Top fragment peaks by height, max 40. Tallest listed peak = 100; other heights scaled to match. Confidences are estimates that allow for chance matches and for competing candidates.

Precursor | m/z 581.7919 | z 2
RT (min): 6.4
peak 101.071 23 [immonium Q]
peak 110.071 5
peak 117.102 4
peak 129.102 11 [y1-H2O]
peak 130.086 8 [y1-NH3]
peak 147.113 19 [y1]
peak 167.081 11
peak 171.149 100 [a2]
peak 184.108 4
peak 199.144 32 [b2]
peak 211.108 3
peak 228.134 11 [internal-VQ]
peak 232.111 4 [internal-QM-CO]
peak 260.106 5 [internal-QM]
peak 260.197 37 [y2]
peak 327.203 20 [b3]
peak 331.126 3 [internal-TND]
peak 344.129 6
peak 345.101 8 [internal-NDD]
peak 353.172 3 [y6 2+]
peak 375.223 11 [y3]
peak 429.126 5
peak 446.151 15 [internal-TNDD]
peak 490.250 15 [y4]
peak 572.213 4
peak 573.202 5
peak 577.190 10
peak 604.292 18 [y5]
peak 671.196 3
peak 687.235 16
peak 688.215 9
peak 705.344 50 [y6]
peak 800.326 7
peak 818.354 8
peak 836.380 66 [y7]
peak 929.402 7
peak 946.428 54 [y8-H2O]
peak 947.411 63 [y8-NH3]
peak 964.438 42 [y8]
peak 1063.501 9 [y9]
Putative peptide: VVQMTNDDIK [almost certain]
Molecular formula: C48H83N13O18S; Theoretical neutral mass: 1161.5700 Da; Intensity explained: 85%; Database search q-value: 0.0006; Observed mass: 1161.569 Da; Residues the ladder does not order: none

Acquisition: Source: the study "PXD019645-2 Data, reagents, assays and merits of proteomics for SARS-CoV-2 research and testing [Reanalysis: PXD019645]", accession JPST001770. Digestion enzyme: trypsin. The experiment used Orbitrap Fusion Lumos as its mass spectrometer.